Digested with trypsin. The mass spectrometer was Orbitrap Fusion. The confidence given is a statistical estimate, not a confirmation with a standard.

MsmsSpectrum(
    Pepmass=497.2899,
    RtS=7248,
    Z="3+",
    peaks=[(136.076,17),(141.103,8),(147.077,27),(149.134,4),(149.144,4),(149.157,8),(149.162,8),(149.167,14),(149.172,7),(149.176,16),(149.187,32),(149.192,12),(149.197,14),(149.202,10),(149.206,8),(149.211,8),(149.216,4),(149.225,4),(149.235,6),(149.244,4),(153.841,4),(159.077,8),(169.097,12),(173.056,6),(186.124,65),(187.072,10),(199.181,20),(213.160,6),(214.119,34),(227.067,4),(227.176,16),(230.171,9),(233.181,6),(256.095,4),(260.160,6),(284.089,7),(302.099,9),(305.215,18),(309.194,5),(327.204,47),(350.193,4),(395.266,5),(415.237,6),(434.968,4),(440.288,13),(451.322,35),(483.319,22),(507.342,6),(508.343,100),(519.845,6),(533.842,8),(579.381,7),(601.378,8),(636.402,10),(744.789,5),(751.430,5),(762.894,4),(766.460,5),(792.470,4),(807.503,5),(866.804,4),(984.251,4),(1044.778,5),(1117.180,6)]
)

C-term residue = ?
Lysine, K.

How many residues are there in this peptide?
Length: 12 residues.

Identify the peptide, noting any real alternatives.
NVLLLGEDGAGK(tmtpro) [very high]

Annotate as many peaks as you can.
159.08 is GE-CO internal, 173.06 is DG internal, 186.12 is a(2), 187.07 is GE internal, 199.18 is LL-CO internal, 213.16 is VL internal, 214.12 is b(2), 227.18 is LL internal, 284.09 is GED-H2O internal, 302.10 is GED internal, 305.22 is cleaved tag, 309.19 is b(3)-H2O, 327.20 is b(3), 440.29 is b(4), 451.32 is y(1), 508.34 is y(2), 579.38 is y(3), 636.40 is y(4), 751.43 is y(5)

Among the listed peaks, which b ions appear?
b2, b3 and b4.